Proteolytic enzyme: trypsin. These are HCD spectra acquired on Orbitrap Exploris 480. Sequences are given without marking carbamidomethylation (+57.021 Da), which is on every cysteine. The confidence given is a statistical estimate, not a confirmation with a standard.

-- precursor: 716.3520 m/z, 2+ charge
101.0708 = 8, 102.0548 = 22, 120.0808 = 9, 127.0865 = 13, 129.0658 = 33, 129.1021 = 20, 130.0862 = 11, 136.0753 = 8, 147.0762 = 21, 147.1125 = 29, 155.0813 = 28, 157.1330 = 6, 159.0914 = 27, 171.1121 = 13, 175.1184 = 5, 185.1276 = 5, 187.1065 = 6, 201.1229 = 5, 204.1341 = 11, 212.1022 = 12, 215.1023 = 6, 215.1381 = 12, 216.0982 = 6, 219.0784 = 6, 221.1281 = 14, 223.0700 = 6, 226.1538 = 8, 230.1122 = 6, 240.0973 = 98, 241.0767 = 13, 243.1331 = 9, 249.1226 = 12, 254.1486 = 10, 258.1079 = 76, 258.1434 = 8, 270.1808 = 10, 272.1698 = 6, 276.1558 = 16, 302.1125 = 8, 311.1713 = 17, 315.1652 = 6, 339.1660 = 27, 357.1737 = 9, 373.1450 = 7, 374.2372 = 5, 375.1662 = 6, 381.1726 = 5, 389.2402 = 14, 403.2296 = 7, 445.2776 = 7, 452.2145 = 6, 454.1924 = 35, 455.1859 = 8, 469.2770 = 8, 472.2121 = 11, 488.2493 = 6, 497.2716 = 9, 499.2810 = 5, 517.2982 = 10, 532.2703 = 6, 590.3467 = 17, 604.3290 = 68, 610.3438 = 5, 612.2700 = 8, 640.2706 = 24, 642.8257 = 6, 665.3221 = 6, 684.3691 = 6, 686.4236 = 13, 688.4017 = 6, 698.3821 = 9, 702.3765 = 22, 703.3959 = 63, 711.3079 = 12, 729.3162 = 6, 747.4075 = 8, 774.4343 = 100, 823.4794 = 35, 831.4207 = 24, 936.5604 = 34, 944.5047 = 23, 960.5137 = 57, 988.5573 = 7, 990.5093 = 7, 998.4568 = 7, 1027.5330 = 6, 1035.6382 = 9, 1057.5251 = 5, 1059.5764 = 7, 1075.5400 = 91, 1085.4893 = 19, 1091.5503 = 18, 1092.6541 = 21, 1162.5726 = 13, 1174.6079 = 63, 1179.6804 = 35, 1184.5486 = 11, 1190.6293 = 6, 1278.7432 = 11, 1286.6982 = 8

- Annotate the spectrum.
  101.07 is imm. Q, 102.05 is a1, 129.10 is y1-H2O, 130.09 is y1-NH3, 147.11 is y1, 159.09 is imm. W, 171.11 is internal-AV, 187.11 is internal-VS, 215.10 is internal-VD, 215.14 is internal-IE-CO, 216.10 is internal-SQ, 230.11 is a2, 240.10 is b2-H2O, 243.13 is internal-IE, 258.11 is b2, 258.14 is y2-H2O, 276.16 is y2, 302.11 is internal-DW, 315.17 is internal-VSQ, 339.17 is b3-H2O, 357.17 is b3, 389.24 is y3, 454.19 is b4-H2O, 517.30 is y4, 604.33 is y5, 640.27 is b5-H2O, 642.83 is y11-H2O^2, 703.40 is y6, 711.31 is b6-H2O, 729.32 is b6, 774.43 is y7, 960.51 is y8, 1057.53 is y9-H2O, 1075.54 is y9, 1174.61 is y10

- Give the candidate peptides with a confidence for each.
  EQVDWAVSQIEK
How sure: strong, 90%
Further peaks fit a co-eluting peptide: GPVSGVIHQLAGGLK (2+), giving 155.08 is b2, 254.15 is b3, 374.24 is y4, 445.28 is y5, 497.27 is b6, 823.48 is y8, 936.56 is y9, 988.56 is b10, 1092.65 is y11, 1179.68 is y12, 1278.74 is y13